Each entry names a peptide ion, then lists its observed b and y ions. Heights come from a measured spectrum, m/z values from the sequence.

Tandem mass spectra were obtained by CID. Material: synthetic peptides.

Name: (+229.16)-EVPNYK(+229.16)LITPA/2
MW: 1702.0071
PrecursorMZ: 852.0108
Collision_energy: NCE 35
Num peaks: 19
359.213 12 b(1)
458.281 16 b(2)
595.353 18 b(6)²⁺
623.374 1 y(9)²⁺
651.895 32 b(7)²⁺
669.377 2 b(4)
672.908 2 y(10)²⁺
708.437 88 b(8)²⁺
758.961 100 b(9)²⁺
807.487 4 b(10)²⁺
832.440 2 b(5)
871.581 2 y(6)
1034.645 1 y(7)
1189.698 2 b(6)
1245.740 18 y(9)
1302.782 1 b(7)
1344.809 4 y(10)
1415.866 4 b(8)
1516.914 1 b(9)

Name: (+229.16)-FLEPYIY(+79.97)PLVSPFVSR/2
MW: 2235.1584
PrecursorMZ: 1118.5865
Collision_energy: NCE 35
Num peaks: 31
361.219 1 y(3)
377.239 24 b(1)
490.323 29 b(2)
508.288 5 y(4)
605.341 24 y(5)
619.365 100 b(3)
622.807 3 y(10)²⁺
692.373 35 y(6)
716.418 12 b(4)
791.441 7 y(7)
809.407 2 y(13)²⁺
873.929 15 y(14)²⁺
879.481 14 b(5)
904.525 2 y(8)
930.471 11 y(15)²⁺
992.565 25 b(6)
1001.578 29 y(9)
1235.595 18 b(7)
1244.608 16 y(10)
1332.648 2 b(8)
1357.692 11 y(11)
1445.732 5 b(9)
1520.755 13 y(12)
1544.800 15 b(10)
1617.808 96 y(13)
1631.832 3 b(11)
1728.885 11 b(12)
1746.850 2 y(14)
1859.934 3 y(15)
1875.953 3 b(13)
1975.022 2 b(14)

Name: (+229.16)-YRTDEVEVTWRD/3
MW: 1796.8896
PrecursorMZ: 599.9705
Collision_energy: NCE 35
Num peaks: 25
275.171 4 b(2)²⁺
290.146 1 y(2)
325.695 3 b(3)²⁺
383.208 84 b(4)²⁺
393.234 2 b(1)
447.730 18 b(5)²⁺
476.225 5 y(3)
497.264 6 b(6)²⁺
517.251 2 y(8)²⁺
549.335 5 b(2)
561.785 100 b(7)²⁺
574.765 3 y(9)²⁺
577.273 15 y(4)
611.319 10 b(8)²⁺
661.843 18 b(9)²⁺
676.341 18 y(5)
703.339 1 y(11)²⁺
754.883 5 b(10)²⁺
765.409 2 b(4)
805.384 12 y(6)
904.452 11 y(7)
1033.495 31 y(8)
1122.563 1 b(7)
1148.522 1 y(9)
1322.679 1 b(9)

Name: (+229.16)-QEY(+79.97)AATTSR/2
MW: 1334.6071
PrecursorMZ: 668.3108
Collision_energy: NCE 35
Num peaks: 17
262.151 13 y(2)
268.145 2 y(5)²⁺
358.229 40 b(1)
363.199 30 y(3)
464.246 24 y(4)
487.271 58 b(2)
489.700 58 y(8)²⁺
535.283 14 y(5)
606.321 100 y(6)
730.301 14 b(3)
801.338 27 b(4)
849.350 40 y(7)
872.375 48 b(5)
973.423 21 b(6)
978.393 27 y(8)
1074.471 4 b(7)
1161.503 24 b(8)

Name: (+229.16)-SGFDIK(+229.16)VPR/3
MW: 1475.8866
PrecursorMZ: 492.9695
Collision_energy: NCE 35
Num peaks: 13
175.119 2 y(1)
272.172 5 y(2)
317.202 1 b(1)
364.753 2 y(4)²⁺
371.240 1 y(3)
421.295 100 y(5)²⁺
478.808 3 y(6)²⁺
521.292 2 b(3)
553.834 31 b(6)²⁺
580.853 5 y(8)²⁺
603.368 35 b(7)²⁺
636.319 66 b(4)
651.895 6 b(8)²⁺

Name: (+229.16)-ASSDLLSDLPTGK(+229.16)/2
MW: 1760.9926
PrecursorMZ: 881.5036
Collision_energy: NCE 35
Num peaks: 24
301.207 3 b(1)
376.276 6 y(1)
388.239 4 b(2)
433.297 8 y(2)
475.271 4 b(3)
534.345 4 y(3)
590.298 60 b(4)
631.398 65 y(4)
703.382 22 b(5)
744.482 97 y(5)
816.466 27 b(6)
859.509 16 y(6)
903.498 7 b(7)
946.541 27 y(7)
1018.525 100 b(8)
1059.625 14 y(8)
1131.609 33 b(9)
1172.709 33 y(9)
1228.662 1 b(10)
1287.736 3 y(10)
1329.710 2 b(11)
1374.768 3 y(11)
1386.731 3 b(12)
1461.800 5 y(12)

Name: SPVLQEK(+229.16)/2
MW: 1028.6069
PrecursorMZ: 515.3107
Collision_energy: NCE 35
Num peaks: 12
185.092 4 b(2)
284.160 37 b(3)
373.734 9 y(4)²⁺
376.276 64 y(1)
397.245 41 b(4)
423.268 23 y(5)²⁺
505.318 76 y(2)
525.303 13 b(5)
633.377 100 y(3)
654.346 23 b(6)
746.461 61 y(4)
845.529 9 y(5)

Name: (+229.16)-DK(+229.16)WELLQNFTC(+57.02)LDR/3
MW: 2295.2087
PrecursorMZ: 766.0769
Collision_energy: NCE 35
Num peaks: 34
290.146 2 y(2)
345.197 21 b(1)
351.731 9 b(2)²⁺
403.230 2 y(3)
444.771 14 b(3)²⁺
509.292 86 b(4)²⁺
527.243 1 y(8)²⁺
563.261 11 y(4)
565.834 68 b(5)²⁺
622.376 56 b(6)²⁺
664.308 25 y(5)
686.405 81 b(7)²⁺
702.455 3 b(2)
704.848 1 y(11)²⁺
743.427 49 b(8)²⁺
811.377 18 y(6)
816.961 16 b(9)²⁺
867.485 12 b(10)²⁺
888.534 3 b(3)
925.420 41 y(7)
947.500 7 b(11)²⁺
976.517 39 y(13)²⁺
1004.042 8 b(12)²⁺
1017.577 9 b(4)
1053.478 55 y(8)
1061.556 100 b(13)²⁺
1130.661 8 b(5)
1166.562 17 y(9)
1243.745 9 b(6)
1279.646 15 y(10)
1371.804 4 b(7)
1408.689 3 y(11)
1485.847 2 b(8)
1594.768 3 y(12)

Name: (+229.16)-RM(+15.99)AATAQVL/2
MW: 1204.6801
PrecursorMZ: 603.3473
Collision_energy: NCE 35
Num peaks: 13
231.170 3 y(2)
338.194 1 b(4)²⁺
386.271 3 b(1)
388.718 2 b(5)²⁺
424.237 4 b(6)²⁺
488.266 87 b(7)²⁺
531.314 3 y(5)
533.307 2 b(2)
537.800 100 b(8)²⁺
675.381 2 b(4)
776.429 2 b(5)
847.466 3 b(6)
975.524 6 b(7)